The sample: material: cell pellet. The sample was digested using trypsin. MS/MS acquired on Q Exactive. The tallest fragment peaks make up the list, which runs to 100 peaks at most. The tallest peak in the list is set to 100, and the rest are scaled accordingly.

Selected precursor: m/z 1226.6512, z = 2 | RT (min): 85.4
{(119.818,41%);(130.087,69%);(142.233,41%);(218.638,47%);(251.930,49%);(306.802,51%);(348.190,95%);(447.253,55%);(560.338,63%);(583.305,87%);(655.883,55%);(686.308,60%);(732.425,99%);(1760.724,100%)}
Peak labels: 130.087 y1-NH3 | 348.190 y4 | 447.253 y5 | 560.338 y6 | 583.305 b6-H2O | 732.425 y8
Candidate sequences:
#1 TVEGTLISLENETGYITALVGGSK, tentative